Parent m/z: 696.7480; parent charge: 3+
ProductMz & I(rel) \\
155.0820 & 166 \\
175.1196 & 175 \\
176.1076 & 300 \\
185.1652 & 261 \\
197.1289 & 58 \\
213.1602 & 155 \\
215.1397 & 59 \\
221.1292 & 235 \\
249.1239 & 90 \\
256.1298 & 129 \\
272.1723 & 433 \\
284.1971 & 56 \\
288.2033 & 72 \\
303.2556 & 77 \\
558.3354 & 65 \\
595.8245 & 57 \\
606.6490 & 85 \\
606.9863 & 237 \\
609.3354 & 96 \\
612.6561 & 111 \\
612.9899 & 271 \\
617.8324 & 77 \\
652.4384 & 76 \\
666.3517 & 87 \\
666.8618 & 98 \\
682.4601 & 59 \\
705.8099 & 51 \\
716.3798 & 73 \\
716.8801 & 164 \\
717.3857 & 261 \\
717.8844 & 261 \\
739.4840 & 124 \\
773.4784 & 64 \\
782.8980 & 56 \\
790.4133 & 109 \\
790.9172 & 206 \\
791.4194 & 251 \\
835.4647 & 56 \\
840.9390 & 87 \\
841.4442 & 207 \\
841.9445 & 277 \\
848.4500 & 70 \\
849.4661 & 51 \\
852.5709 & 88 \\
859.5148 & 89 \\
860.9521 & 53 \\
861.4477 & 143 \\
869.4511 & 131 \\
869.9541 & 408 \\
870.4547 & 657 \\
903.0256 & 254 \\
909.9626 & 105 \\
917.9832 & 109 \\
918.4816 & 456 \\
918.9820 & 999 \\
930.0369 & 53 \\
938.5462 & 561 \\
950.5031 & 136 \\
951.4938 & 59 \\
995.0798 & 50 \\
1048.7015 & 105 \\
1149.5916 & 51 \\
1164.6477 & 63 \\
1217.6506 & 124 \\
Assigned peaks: 175.12 y1 | 288.20 y2 | 682.46 y5 | 739.48 y6 | 852.57 y7 | 1048.70 y9 | 773.48 y13 2+ | 859.51 y15 2+ | 903.03 y16 2+ | 938.55 y17 2+ | 995.08 y18 2+ | 213.16 b2 | 284.20 b3 | 930.04 y17-NH3 2+ | 666.86 b13-NH3 2+ | 185.17 a2
Candidate peptides:
* VLASGDNNRIPVIGPLK[Propionyl]IR 75%
Measured neutral mass: 2087.222 Da

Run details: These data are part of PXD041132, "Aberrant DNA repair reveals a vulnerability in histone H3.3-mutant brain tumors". Organism(s): Homo sapiens. The digest was prepared with trypsin. Peptides were fragmented with HCD and the spectra were recorded on Q Exactive HF.